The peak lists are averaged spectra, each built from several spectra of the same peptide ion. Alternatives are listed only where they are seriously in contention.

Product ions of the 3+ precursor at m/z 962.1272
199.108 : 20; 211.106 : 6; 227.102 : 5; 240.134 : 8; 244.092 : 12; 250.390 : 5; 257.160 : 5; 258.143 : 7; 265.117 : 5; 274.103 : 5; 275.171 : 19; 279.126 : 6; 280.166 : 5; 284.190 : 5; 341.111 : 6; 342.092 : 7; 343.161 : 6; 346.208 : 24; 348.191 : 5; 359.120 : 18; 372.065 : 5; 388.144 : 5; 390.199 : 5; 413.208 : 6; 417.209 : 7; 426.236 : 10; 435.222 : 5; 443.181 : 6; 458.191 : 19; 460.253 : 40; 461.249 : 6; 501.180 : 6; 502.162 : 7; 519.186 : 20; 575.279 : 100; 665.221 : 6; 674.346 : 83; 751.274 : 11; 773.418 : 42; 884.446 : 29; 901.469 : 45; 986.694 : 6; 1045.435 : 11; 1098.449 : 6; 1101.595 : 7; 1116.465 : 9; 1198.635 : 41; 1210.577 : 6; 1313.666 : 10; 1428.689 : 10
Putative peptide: SADNMYSYLALVQDDPTVQVVN(deam)NAQK (80%) or SADNMYSYLALVQDDPTVQVVNN(deam)AQK (20%)
Too few site-determining ions to place the modification firmly.
From protein: 2',3'-cyclic-nucleotide 2'-phosphodiesterase/3'-nucleotidase (cpdB, P08331)
Location: 359-384
Organism: Escherichia coli
Matched peaks for the leading candidate:
mz,ion
275.171,y2
346.208,y3
460.253,y4
575.279,y5
674.346,y6
773.418,y7
901.469,y8
1101.595,y10
1198.635,y11
1313.666,y12
1428.689,y13
274.103,b3
388.144,b4
519.186,b5
1045.435,b9
1116.465,b10
257.160,y2-18
258.143,y2-17
884.446,y8-17
501.180,b5-18
502.162,b5-17
665.221,b6-17
751.274,b7-18
1098.449,b10-18
199.108,PT internal
244.092,QD internal
343.161,VQD internal
348.191,YLA internal
359.120,QDD internal
413.208,DPTV internal
426.236,PTVQ internal
435.222,SYLA internal
458.191,VQDD internal
461.249,y4 isotope

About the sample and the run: Sampled organism(s): Escherichia coli. Fragmentation used: HCD.